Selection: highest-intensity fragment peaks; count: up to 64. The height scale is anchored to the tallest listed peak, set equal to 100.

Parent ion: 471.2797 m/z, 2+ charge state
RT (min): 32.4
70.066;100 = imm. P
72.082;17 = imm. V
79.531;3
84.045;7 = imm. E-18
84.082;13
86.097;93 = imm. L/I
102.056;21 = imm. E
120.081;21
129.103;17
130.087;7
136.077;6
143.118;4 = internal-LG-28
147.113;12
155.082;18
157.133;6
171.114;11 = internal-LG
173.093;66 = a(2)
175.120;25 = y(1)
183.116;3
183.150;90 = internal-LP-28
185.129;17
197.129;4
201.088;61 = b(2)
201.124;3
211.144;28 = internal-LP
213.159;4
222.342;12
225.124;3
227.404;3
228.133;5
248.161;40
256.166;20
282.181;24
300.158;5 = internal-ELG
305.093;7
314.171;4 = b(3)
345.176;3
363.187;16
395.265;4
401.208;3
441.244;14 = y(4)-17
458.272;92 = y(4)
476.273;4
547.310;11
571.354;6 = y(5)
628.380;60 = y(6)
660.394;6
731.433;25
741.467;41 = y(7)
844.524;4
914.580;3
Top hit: AELGLPSVR, probability 90%
PTMs: none
Elemental formula: C41H72N12O13
Calculated mass: 940.5342 Da
Precursor mass error: +11.3 ppm
Intensity explained: 70%
Bonds covered: 5 of 8
Protein: MHD domain-containing protein (SMACR_05058, A0A8S8ZRV0)
Location: 358-366
Measured neutral mass: 940.545 Da

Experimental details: Species: Sordaria macrospora. Recorded for this sample: genotype: wild type; medium: SWG medium. The protease used was trypsin. MS instrument: Q Exactive HF | fragmentation: HCD.